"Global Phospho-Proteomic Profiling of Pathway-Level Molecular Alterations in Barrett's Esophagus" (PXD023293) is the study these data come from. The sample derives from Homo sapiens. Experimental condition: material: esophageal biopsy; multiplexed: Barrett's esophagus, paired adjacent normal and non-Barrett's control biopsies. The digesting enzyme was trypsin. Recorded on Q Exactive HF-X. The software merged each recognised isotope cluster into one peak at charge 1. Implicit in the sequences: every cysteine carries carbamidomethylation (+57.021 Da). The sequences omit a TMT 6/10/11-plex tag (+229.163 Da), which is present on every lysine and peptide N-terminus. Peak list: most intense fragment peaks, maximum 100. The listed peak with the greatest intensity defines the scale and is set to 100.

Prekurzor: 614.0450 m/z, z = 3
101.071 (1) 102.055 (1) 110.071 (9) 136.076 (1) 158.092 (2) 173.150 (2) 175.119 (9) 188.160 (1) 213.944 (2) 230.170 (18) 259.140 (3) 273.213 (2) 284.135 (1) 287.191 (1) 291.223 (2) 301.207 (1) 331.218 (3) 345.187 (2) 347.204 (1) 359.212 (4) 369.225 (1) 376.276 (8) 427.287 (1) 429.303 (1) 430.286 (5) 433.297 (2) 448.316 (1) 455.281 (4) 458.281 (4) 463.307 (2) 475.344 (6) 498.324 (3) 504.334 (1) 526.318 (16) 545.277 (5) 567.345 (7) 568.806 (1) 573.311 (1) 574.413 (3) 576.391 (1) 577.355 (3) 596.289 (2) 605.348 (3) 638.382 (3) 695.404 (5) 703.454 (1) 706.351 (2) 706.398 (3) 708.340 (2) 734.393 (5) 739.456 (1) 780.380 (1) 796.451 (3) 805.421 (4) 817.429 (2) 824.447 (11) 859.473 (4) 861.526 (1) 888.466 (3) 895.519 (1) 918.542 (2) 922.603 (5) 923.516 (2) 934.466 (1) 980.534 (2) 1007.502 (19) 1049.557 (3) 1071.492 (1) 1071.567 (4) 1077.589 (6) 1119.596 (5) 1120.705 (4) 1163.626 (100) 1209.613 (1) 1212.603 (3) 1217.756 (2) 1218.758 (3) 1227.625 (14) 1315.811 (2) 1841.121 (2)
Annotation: y1 +R at 175.119, y3 +PP at 369.225, y6 +PVK at 922.603, y8 +PT at 1120.705, y9 +P at 1217.756, b1 +G at 287.191, b3 +PA at 455.281, b4 +A at 526.318, y1-NH3 at 158.092, a3 at 427.287, a4 at 498.324, cleaved tag at 230.170
Matches:
  GPAAPPPTPVKPPR (90%)
Elemental formula: C80[13C]8H144N20[15N]2O20
Monoisotopic mass: 1839.1136 Da
Intensity explained: 17%
Bond coverage: 8 of 13
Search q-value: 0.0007